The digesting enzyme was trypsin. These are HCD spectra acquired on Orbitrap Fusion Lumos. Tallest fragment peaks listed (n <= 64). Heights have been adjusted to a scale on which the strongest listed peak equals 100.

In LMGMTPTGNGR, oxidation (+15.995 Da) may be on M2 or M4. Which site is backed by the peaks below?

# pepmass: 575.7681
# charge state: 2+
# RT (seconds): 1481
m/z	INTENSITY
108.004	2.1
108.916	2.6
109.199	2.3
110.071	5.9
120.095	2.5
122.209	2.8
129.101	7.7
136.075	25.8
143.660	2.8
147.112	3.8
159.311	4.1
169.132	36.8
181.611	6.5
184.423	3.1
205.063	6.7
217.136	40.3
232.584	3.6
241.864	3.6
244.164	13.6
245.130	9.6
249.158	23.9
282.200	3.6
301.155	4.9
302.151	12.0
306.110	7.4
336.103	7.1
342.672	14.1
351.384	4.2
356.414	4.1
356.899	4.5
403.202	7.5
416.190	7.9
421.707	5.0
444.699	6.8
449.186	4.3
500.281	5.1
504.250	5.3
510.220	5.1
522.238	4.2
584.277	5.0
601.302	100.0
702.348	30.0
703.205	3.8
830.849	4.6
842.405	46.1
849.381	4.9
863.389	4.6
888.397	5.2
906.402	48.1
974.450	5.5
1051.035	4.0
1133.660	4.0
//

The site is M4, that is, LMGM(ox)TPTGNGR. The signal assigned to b2 at 245.130, b3 at 302.151 and y9 at 906.402 is compatible with M4 and not with M2.

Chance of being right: 99%
Marked peaks:
205.063: int. GM(ox)
217.136: a2
245.130: b2
301.155: y6^2+
302.151: b3
306.110: int. GM(ox)T
336.103: int. MGM(ox)
342.672: y7-H2O^2+
403.202: y4
416.190: y8-H2O^2+
444.699: y9-H2O^2+
449.186: b4
504.250: y5
510.220: y10-H2O^2+
584.277: y6-NH3
601.302: y6
702.348: y7
842.405: y9-CH4SO
849.381: y8
888.397: y9-H2O
906.402: y9